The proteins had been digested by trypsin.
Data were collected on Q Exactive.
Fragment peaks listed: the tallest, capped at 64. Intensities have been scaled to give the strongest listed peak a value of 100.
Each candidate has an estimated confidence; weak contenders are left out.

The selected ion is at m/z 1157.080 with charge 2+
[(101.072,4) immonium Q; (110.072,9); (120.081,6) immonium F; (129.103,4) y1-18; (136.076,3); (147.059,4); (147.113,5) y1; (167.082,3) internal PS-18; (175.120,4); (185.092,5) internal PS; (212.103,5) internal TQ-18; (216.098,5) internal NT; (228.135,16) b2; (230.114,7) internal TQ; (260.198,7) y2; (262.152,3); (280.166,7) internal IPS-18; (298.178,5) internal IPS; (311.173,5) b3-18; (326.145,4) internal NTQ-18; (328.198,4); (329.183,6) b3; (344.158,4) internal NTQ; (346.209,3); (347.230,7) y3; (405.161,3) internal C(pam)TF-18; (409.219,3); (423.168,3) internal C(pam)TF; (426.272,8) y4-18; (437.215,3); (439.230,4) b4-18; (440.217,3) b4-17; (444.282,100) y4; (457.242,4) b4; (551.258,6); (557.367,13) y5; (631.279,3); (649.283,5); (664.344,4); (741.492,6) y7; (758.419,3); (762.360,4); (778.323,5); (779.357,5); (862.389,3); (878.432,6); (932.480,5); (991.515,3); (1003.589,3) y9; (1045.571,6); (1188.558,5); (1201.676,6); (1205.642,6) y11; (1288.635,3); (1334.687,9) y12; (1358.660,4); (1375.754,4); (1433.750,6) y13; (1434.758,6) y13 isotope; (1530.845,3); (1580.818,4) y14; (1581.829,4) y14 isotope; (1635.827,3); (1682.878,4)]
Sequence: INTQC(pam)TFVESDFDALIPSLK via the M+1 peak
Conf.: probable, 90%
Mods: propionamide on C5
Explained intensity: 69%
Bond coverage: 14 of 19
Neutral mass: 2312.145 Da (M+1 peak)
Order taken from the database: I1-N2, C5-T6, S10-D11, F12-D13, A14-L15